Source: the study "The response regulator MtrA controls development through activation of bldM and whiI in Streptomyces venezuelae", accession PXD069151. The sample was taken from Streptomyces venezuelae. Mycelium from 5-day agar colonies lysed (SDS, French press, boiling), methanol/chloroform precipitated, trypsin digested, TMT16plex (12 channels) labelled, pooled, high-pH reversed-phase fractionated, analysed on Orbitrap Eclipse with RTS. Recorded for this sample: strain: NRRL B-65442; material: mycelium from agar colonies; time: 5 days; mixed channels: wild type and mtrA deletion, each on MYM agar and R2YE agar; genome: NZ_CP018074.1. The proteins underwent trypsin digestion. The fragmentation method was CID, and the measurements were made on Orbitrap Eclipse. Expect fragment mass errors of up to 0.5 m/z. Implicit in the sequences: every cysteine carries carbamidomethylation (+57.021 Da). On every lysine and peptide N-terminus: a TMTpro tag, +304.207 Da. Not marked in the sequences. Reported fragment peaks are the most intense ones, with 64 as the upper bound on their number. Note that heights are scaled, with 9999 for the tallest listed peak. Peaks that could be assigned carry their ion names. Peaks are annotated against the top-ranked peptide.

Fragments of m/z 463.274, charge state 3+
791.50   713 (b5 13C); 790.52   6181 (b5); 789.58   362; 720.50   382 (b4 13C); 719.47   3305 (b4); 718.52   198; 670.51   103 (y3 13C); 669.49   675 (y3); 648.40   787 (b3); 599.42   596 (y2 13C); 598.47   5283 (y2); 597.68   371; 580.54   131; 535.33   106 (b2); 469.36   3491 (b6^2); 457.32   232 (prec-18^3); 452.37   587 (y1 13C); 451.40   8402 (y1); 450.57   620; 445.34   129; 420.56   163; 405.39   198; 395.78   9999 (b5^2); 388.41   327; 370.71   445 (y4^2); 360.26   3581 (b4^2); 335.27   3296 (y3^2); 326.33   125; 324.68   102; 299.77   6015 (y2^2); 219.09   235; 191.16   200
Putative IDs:
* DDLAAFK (0.99)
PTMs: only the fixed ones | Chemical formula: C51[13C]14H104N10[15N]4O18 | Monoisotopic mass: 1386.8004 Da | Matched intensity: 94% | Measured neutral mass: 1386.800 Da